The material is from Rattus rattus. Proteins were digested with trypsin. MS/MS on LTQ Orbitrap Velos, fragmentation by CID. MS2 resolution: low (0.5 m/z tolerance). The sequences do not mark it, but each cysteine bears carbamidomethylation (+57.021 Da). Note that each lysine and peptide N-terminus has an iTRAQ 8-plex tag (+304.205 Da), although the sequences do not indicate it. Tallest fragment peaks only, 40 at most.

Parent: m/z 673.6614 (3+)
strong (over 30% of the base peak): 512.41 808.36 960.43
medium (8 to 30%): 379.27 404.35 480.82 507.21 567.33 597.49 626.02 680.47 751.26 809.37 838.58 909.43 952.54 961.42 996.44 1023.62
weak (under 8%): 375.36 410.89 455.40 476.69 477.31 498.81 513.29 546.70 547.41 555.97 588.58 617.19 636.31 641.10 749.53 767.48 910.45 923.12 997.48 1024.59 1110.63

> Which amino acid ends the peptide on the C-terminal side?
Arginine, written R.

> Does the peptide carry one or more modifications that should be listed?
Yes, namely oxidation on M15.

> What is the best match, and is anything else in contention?
VYISANASTGDEQGM(+15.99)R (confidence 99%)

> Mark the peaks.
379.27 = y3, 507.21 = y4, 636.31 = y5, 751.26 = y6, 808.36 = y7, 909.43 = y8, 455.40 = y8 2+, 996.44 = y9, 498.81 = y9 2+, 404.35 = b1, 567.33 = b2, 680.47 = b3, 767.48 = b4, 838.58 = b5, 952.54 = b6, 1023.62 = b7, 512.41 = b7 2+, 1110.63 = b8, 555.97 = b8 2+, 923.12 = b15 2+, 749.53 = b4-H2O, 597.49 = b9-H2O 2+, 626.02 = b10-H2O 2+, 809.37 = y7 13C, 910.45 = y8 13C, 997.48 = y9 13C, 1024.59 = b7 13C

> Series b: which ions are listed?
b1, b2, b3, b4, b5, b6, b7, b8 and b15.

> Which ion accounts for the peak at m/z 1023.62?
m/z 1023.62, ion b7, the first 7 residues (VYISANA), charge 1+.

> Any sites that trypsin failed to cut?
No site was missed.